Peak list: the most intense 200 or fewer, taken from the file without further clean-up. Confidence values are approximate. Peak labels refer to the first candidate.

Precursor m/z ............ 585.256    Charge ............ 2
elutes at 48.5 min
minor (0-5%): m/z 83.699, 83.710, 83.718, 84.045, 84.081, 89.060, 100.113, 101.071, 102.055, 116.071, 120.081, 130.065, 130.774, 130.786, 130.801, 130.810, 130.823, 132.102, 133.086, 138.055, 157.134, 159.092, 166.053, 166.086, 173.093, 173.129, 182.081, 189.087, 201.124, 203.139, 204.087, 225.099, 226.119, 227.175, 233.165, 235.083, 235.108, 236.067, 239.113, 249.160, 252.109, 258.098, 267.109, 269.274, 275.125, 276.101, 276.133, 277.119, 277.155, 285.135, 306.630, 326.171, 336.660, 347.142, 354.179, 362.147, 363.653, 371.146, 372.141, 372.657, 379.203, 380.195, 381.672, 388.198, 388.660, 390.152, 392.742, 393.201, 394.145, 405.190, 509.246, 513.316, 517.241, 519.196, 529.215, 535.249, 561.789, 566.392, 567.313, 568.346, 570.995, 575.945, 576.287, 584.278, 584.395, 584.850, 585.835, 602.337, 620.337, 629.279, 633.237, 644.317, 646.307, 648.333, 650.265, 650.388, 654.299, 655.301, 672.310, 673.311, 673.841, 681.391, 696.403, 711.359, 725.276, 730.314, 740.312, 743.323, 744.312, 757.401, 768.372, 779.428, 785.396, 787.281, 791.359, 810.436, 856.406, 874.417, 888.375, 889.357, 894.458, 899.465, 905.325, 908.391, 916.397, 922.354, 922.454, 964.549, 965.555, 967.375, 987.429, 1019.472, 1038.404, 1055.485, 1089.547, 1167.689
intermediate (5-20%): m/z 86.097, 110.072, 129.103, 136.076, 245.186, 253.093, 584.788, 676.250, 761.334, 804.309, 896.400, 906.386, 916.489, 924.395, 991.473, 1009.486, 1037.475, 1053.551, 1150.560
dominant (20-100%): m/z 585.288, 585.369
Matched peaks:
- 84.045: imm Q-NH3
- 86.097: imm L/I
- 101.071: imm Q
- 110.072: imm H
- 132.102: y1
- 136.076: imm Y
- 203.139: y2
- 235.083: b2-NH3
- 252.109: b2
- 394.145: b6-NH3^2
- 529.215: b4
- 676.250: b5
- 740.312: b6-CH4SO
- 787.281: b6-NH3
- 804.309: b6
- 967.375: b7
- 1038.404: b8
Peptide candidates:
1. NHYNM(+15.99)QYAL | firm
Calculated monoisotopic mass: 1168.4971 Da
Explained intensity: 14%
Bond coverage: 6 of 8
Observed mass: 1168.497 Da
Likely interfering peptide: DHHENKYLL [z=2] - y2 245.186, b2 253.093, b3 390.152, b4 519.196, b5 633.237, y5 650.388, b6 761.334, y6 779.428, y7 916.489, b7 924.395, b8 1037.475, y8 1053.551

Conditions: The biological source of the sample is Homo sapiens. Recorded for this sample: material: lung tumor tissue; clinical group: non-small cell lung carcinoma; extract: MHC class I immunoprecipitation (W6/32), eluted peptides. Digestion: none; peptides measured without protease treatment. Instrument for these spectra: orbitrap.